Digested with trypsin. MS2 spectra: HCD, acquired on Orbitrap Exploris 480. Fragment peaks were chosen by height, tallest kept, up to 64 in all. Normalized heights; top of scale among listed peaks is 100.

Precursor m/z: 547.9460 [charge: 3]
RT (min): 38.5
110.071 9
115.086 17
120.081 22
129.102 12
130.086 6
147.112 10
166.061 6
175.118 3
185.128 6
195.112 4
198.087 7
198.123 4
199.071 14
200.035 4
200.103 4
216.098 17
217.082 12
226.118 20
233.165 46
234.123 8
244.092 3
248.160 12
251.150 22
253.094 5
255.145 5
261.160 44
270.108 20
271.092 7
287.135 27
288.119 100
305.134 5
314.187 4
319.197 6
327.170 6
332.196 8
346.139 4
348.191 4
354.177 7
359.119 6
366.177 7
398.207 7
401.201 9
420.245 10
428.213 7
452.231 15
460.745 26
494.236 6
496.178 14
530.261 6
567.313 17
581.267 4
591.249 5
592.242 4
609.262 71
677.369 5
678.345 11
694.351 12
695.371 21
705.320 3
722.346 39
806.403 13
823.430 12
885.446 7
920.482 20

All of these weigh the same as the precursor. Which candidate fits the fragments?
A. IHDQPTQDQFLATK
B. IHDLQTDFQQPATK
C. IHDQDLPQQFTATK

IHDQDLPQQFTATK, option C. Number of matched b and y ions: 6 for A, 5 for B and 16 for C.

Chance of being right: 0.99
Peak assignments:
m/z 110.07: H immonium
m/z 120.08: F immonium
m/z 129.10: y1-H2O
m/z 130.09: y1-NH3
m/z 147.11: y1
m/z 198.12: internal-PQ-CO
m/z 216.10: internal-DQ-CO
m/z 226.12: internal-PQ
m/z 244.09: internal-DQ
m/z 248.16: y2
m/z 251.15: b2
m/z 253.09: internal-HD
m/z 305.13: b5 2+
m/z 319.20: y3
m/z 348.19: y6 2+
m/z 354.18: internal-PQQ
m/z 359.12: internal-DQD
m/z 366.18: b3
m/z 401.20: b7-H2O 2+
m/z 420.25: y4
m/z 452.23: y8-NH3 2+
m/z 460.75: y8 2+
m/z 494.24: b4
m/z 496.18: internal-HDQD
m/z 567.31: y5
m/z 581.27: a5
m/z 591.25: b5-H2O
m/z 592.24: b5-NH3
m/z 609.26: b5
m/z 678.35: y6-NH3
m/z 694.35: a6
m/z 695.37: y6
m/z 705.32: b6-NH3
m/z 722.35: b6
m/z 806.40: y7-NH3
m/z 823.43: y7
m/z 920.48: y8